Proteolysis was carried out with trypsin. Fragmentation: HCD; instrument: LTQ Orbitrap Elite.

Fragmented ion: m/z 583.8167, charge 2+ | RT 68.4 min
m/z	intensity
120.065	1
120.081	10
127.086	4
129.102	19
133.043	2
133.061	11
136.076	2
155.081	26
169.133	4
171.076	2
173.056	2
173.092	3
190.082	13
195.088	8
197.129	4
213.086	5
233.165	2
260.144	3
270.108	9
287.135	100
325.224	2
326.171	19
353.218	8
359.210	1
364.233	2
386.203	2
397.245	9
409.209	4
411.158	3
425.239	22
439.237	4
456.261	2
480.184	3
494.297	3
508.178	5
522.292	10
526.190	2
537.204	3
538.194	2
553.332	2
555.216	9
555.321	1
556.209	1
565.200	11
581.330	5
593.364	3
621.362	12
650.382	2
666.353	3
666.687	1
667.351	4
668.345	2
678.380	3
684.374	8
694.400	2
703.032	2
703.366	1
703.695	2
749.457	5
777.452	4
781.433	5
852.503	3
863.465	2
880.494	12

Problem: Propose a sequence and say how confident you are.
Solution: MKPVPDLVPGN
Assignment confidence: confident

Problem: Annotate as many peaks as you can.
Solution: y1 at 133.061, y2 at 190.082, y3 at 287.135, y4 at 386.203, b2 at 260.144, b4 at 456.261, b6 at 668.345, b7 at 781.433, b8 at 880.494, y2-NH3 at 173.056, y3-NH3 at 270.108, b4-NH3 at 439.237, b8-NH3 at 863.465, a8 at 852.503, internal KPV at 325.224, internal PDL at 326.171, internal PVPD at 409.209, internal VPDL at 425.239, internal PVPDL at 522.292, internal PVPDLV at 621.362

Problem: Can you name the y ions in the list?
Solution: y1, y2, y3 and y4.